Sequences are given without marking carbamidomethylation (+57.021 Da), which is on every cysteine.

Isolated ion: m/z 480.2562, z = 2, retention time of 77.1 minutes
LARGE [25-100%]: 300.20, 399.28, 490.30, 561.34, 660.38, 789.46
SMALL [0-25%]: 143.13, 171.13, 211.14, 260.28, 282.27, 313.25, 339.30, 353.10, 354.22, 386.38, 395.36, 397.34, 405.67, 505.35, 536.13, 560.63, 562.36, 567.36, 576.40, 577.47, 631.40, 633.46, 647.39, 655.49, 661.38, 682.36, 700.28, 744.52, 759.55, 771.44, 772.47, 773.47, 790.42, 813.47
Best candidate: GLEVADDLK, 99%
Mods: none
Monoisotopic mass: 958.4971 Da
Precursor error: +0.8 ppm
Intensity explained: 85%
Bonds covered: 6 of 8
Order not fixed by the main ion series: G1-L2
Labelled peaks: 143.13 = a2, 171.13 = b2, 260.28 = y2, 282.27 = b3-H2O, 300.20 = b3, 386.38 = y7-H2O++, 395.36 = y7++, 399.28 = b4, 490.30 = y4, 561.34 = y5, 562.36 = y5 M+1, 567.36 = b6-H2O, 660.38 = y6, 661.38 = y6 M+1, 682.36 = b7-H2O, 700.28 = b7, 771.44 = y7-H2O, 789.46 = y7, 790.42 = y7 M+1, 813.47 = b8

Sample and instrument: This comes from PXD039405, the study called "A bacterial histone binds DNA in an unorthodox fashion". Sample details: organism: Bdellovibrio bacteriovorus; material: cells; extract: sucrose gradient top fraction (soluble cytosolic proteins); method: LTQ Orbitrap Velos, CID, 120 min stepped gradient. Protein digestion was performed with trypsin. Fragmentation by CID. The fragment scans are low resolution (about ±0.5 m/z).